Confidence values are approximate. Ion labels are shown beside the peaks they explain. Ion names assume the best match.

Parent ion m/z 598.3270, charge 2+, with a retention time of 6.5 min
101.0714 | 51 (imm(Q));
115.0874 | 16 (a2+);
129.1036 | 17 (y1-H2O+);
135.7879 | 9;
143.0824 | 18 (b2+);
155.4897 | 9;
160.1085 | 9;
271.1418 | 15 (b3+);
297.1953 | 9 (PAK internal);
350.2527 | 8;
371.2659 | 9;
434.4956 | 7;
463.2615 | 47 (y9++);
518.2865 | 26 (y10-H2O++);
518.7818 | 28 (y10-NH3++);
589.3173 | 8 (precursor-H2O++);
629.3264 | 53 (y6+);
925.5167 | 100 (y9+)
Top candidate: AAQPAKPGEQAK [90%]
Molecular formula: C51H86N16O17
Monoisotopic mass: 1194.6357 Da
Cleavages seen: 3 of 11
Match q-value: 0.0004
Source protein: Chemotaxis protein MotB (C3Y92_13475, A0A4P6HS56)
Residues: 137-148
Neutral mass: 1194.639 Da

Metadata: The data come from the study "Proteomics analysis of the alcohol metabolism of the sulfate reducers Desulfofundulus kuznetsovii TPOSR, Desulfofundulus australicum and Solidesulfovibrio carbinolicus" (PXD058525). The sample: material: cells; genotype: wild type; treatment: electron donor: methanol; dose: 20 mM; medium: sulfate basal medium with cobalt and vitamin B12; time: mid-exponential phase. Enzyme: trypsin. Fragmentation: HCD; instrument: Orbitrap Exploris 480.